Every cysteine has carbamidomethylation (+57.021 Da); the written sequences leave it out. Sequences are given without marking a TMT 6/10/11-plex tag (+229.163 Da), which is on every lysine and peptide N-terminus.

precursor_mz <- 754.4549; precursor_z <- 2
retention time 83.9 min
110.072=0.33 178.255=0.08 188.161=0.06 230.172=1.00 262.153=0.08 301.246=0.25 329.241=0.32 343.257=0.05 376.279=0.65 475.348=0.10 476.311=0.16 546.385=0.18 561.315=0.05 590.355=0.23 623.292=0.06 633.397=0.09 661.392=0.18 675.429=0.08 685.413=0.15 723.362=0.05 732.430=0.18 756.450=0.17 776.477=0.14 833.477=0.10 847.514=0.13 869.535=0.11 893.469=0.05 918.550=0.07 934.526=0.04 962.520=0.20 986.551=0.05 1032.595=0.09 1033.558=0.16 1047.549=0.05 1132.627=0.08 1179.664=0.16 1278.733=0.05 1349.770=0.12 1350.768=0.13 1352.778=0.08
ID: VFNAATEAVK
P(correct): 99%
Mods: only the fixed ones
Elemental formula: C63[13C]8H116N14[15N]2O19
Error: +9.3 ppm
Backbone bonds with an ion: 9 of 9
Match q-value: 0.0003
Neutral mass: 1506.895 Da
Order taken from the database: none
Fragment annotation: 230.17 is intact tag; 301.25 is a1; 329.24 is b1; 376.28 is y1; 475.35 is y2; 476.31 is b2; 546.39 is y3; 590.36 is b3; 633.40 is a4; 661.39 is b4; 675.43 is y4; 732.43 is b5; 776.48 is y5; 833.48 is b6; 847.51 is y6; 918.55 is y7; 934.53 is a7; 962.52 is b7; 1032.60 is y8; 1033.56 is b8; 1132.63 is b9; 1179.66 is y9

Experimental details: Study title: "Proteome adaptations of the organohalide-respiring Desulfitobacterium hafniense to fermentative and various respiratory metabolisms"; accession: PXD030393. The material is from Desulfitobacterium hafniense DCB-2. The digest was prepared with trypsin. Fragmentation by HCD; spectra measured on Orbitrap Fusion Lumos.